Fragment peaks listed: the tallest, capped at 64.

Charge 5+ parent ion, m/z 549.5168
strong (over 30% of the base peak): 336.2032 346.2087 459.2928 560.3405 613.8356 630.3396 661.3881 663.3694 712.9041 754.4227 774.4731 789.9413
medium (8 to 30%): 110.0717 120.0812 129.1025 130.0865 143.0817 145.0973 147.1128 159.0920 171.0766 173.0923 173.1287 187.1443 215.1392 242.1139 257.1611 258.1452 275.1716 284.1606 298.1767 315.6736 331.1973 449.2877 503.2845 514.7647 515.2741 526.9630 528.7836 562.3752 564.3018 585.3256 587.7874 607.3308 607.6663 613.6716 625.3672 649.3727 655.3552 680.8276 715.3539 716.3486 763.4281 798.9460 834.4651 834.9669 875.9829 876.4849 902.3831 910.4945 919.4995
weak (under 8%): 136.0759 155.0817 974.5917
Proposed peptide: VVHLLNDQHLGVVTAATSLITTLAQK with an M+1 precursor (prob. 0.90)
Modifications: none
Protein: AP-2 complex subunit alpha-2 (AP2A2, O94973)
Species: Homo sapiens
Precursor neutral mass: 2742.548 Da (M+1 peak)
Ions assigned: 110.07 = H immonium | 129.10 = y1-H2O | 130.09 = y1-NH3 | 143.08 = internal AA | 145.10 = internal TA-CO | 147.11 = y1 | 155.08 = internal TA-H2O | 173.09 = internal TA | 187.14 = internal IT-CO | 215.14 = internal IT | 257.16 = y2-H2O | 258.15 = y2-NH3 | 275.17 = y2 | 331.20 = y6^2 | 336.20 = b3 | 346.21 = y3 | 449.29 = b4 | 459.29 = y4 | 528.78 = b9^2 | 560.34 = y5 | 562.38 = b5 | 585.33 = b10^2 | 613.84 = b11^2 | 661.39 = y6 | 663.37 = b12^2 | 712.90 = b13^2 | 754.42 = b14-H2O^2 | 763.43 = b14^2 | 774.47 = y7 | 789.94 = b15-H2O^2 | 798.95 = b15^2 | 834.47 = b16^2 | 834.97 = b16^2+i | 875.98 = b17-H2O^2 | 876.48 = b17-H2O^2+i | 919.50 = b8 | 974.59 = y9

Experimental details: organism=Homo sapiens. Sample conditions: material: kidney tissue; method: LC-MS/MS, Q Exactive HF. Proteins were proteolysed with trypsin. Acquired with HCD fragmentation.